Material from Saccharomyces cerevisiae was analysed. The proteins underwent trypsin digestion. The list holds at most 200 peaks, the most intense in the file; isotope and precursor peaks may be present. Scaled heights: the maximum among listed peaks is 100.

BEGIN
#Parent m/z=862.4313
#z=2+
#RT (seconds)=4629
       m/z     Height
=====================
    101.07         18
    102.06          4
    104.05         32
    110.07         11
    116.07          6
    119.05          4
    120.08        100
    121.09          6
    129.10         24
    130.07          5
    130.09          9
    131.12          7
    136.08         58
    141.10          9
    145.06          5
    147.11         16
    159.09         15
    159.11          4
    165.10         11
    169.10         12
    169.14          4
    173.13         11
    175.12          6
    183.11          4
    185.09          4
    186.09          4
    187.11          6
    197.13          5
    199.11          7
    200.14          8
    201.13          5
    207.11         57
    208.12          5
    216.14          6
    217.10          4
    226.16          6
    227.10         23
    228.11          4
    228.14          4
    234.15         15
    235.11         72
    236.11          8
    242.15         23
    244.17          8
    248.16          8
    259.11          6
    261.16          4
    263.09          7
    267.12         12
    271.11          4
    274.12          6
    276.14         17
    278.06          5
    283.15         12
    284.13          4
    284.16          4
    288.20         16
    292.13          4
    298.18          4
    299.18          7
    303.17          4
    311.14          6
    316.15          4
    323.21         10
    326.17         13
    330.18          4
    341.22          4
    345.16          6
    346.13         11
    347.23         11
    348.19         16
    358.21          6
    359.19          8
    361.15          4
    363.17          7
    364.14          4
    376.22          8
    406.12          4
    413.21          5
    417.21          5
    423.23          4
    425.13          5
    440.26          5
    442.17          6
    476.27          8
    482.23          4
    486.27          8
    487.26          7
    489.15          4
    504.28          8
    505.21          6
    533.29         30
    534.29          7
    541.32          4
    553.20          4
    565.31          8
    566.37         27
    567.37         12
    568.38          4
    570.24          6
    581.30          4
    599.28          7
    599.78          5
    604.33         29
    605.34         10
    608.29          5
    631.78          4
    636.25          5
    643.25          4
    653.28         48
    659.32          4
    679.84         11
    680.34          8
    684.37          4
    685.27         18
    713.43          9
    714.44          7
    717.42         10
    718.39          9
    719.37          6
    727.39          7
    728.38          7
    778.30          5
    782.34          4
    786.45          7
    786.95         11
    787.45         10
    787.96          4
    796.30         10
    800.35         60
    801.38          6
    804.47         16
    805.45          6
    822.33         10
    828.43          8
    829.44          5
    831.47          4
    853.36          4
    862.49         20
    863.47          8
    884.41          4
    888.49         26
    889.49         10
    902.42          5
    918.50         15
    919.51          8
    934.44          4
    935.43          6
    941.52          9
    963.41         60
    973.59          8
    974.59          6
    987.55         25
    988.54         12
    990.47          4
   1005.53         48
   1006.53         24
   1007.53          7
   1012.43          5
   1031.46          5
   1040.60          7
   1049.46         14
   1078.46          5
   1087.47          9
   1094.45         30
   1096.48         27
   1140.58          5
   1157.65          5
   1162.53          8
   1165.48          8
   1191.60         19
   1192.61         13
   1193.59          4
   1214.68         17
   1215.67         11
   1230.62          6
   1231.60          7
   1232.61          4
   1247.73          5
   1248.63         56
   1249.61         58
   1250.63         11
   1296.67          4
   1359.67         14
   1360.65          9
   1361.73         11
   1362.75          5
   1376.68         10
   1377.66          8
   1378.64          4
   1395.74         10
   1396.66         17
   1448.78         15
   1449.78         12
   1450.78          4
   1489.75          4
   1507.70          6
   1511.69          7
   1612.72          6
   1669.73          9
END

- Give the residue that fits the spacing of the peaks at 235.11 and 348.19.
  The spacing of 113.08 matches leucine or isoleucine (L/I), whose residue mass is 113.08.

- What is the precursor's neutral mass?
  1722.848 Da, calculated as (m/z − 1.00728) × 2.

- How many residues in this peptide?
  It contains 16 residues.

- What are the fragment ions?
  147.11 [y1], 234.15 [y2], 347.23 [y3], 476.27 [y4], 533.29 [y5], 604.33 [y6], 717.42 [y7], 918.50 [y9], 1005.53 [y10], 1248.63 [y12], 1376.68 [y13], 1489.75 [y14], 235.11 [b2], 348.19 [b3], 1191.60 [b11], 1377.66 [b13], 129.10 [y1-H2O], 130.09 [y1-NH3], 216.14 [y2-H2O], 786.45 [y8-H2O], 1231.60 [y12-NH3], 1359.67 [y13-NH3], 679.84 [y13-H2O 2+], 217.10 [b2-H2O], 330.18 [b3-H2O], 902.42 [b8-H2O], 1230.62 [b12-H2O], 207.11 [a2], 242.15 [int. LAG], 299.18 [int. LQG], 101.07 [Q immonium], 102.06 [E immonium], 120.08 [F immonium], 159.09 [W immonium], 121.09 [F immonium M+1], 208.12 [a2 M+1], 236.11 [b2 M+1], 534.29 [y5 M+1], 605.34 [y6 M+1], 680.34 [y13-H2O 2+ M+1], 1006.53 [y10 M+1], 1007.53 [y10 M+2], 1192.61 [b11 M+1], 1232.61 [y12-NH3 M+1]

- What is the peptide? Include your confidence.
  SFLQGWSNSLAGELSK
P(correct): 90%
Close rivals: none